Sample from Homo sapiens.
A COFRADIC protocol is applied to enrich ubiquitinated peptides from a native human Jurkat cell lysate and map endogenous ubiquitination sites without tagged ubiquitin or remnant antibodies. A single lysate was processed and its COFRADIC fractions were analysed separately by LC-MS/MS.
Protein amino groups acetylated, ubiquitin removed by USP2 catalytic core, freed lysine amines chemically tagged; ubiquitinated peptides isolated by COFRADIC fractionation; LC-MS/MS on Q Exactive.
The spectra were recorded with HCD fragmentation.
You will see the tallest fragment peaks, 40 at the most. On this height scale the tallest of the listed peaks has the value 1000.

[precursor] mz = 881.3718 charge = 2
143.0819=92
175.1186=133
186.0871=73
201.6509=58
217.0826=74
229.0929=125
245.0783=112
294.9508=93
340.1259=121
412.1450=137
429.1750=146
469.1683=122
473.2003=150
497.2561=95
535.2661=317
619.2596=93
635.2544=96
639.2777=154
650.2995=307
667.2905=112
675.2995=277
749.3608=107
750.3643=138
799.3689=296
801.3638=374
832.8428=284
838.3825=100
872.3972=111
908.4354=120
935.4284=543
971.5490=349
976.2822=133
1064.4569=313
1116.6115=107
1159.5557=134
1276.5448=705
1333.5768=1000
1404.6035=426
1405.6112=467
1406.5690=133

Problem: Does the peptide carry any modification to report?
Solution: Yes, the peptide has carbamidomethylation on C15.

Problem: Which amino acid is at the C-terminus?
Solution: Arginine, R.

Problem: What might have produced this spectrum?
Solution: GDGQAGPDEGEVDSC(cam)LR (99%)

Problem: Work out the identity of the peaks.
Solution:
y1: 175.1186
internal GQ: 186.0871
internal DE-CO: 217.0826
internal DE: 245.0783
b4-H2O: 340.1259
b5-NH3: 412.1450
b5: 429.1750
b6-NH3: 469.1683
y4: 535.2661
y5: 650.2995
y12++: 667.2905
y6: 749.3608
y8: 935.4284
y9: 1064.4569
y11: 1276.5448
y12: 1333.5768
y13: 1404.6035
y13 isotope: 1405.6112

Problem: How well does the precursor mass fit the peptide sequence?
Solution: Theoretical m/z 881.3709; mass error +1.1 ppm.

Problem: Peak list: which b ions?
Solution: b5.